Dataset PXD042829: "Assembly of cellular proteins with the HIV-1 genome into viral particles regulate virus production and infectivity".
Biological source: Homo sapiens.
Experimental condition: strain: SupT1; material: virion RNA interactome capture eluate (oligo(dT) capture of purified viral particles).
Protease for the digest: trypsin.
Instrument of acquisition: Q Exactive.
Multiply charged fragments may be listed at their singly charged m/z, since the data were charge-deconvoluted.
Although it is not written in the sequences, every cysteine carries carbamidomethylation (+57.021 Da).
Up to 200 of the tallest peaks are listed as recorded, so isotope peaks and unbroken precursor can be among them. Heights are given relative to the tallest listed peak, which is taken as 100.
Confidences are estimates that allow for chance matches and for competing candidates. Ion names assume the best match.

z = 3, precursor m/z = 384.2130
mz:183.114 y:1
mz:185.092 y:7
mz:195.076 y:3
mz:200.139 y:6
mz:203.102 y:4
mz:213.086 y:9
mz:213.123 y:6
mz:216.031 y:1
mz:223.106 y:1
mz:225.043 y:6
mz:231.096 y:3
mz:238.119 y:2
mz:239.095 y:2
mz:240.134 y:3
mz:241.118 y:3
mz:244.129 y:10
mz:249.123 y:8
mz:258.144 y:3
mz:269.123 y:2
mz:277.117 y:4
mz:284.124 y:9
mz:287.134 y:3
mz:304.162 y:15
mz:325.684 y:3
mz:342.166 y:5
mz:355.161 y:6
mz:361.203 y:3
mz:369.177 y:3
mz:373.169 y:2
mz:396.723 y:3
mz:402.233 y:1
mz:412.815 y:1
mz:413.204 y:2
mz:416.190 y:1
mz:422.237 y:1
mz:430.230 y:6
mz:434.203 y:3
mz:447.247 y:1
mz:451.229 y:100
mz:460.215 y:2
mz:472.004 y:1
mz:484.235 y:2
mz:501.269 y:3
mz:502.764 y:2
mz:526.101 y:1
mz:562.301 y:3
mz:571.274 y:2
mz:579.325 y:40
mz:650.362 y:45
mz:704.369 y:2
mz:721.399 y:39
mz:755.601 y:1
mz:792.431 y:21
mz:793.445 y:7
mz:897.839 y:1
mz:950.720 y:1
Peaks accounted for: 650.362 is y6, 325.684 is y6 2+, 721.399 is y7, 361.203 is y7 2+, 430.230 is b3, 501.269 is b4, 502.764 is b9 2+, 704.369 is y7-NH3, 413.204 is b3-NH3, 484.235 is b4-NH3, 402.233 is a3
Candidate sequences:
* RICATTSTIK (very low)